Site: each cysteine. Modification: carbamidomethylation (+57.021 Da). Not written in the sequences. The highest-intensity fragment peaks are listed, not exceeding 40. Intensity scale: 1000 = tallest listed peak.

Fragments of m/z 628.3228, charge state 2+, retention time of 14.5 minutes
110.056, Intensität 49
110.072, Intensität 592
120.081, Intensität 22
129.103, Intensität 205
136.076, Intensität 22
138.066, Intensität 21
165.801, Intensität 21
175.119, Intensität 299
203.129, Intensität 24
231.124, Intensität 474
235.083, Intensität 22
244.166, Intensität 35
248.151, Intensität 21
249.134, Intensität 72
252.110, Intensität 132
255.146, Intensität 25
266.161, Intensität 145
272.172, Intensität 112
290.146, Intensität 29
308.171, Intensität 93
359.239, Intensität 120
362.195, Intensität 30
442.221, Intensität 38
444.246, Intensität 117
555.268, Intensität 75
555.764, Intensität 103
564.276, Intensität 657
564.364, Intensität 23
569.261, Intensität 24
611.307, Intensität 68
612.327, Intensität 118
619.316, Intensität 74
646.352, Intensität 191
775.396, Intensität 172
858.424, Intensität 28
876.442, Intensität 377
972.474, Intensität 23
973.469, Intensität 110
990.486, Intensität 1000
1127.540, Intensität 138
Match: KHNTESAEALR, confident, 99%
Formula: C51H86N18O19
Monoisotopic mass: 1254.6317 Da
Precursor mass error: -0.5 ppm
Explained intensity: 72%
Bonds covered: 7 of 10
Precursor neutral mass: 1254.631 Da
Fragment annotation: 990.49 y9 | 564.28 y10 2+ | 110.07 Imm-H | 876.44 y8 | 175.12 y1 | 646.35 y6 | 775.40 y7 | 266.16 b2 | 1127.54 y10 | 252.11 int(HN) | 359.24 y3 | 555.76 y10-NH3 2+ | 555.27 y10-H2O 2+ | 619.32 parent-H2O 2+ | 249.13 b2-NH3 | 362.20 b3-H2O | 972.47 y9-H2O | 248.15 b2-H2O

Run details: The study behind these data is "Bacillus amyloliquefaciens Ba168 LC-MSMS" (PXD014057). Sample species: Bacillus amyloliquefaciens. Shotgun proteomic profiling of the secreted proteins of the biocontrol strain Bacillus amyloliquefaciens Ba168 to identify antimicrobial proteins active against apple blue mold (Penicillium expansum). A single culture supernatant protein sample was analysed; no comparative groups. Experimental condition: strain: Ba168 (CGMCC 6462); material: culture supernatant proteins; medium: inorganic nitrogen medium (glucose, ammonium sulfate); time: 72 h; extract: ammonium sulfate precipitate, tryptic digest. Cleavage enzyme: trypsin. The peptides were measured on Q Exactive.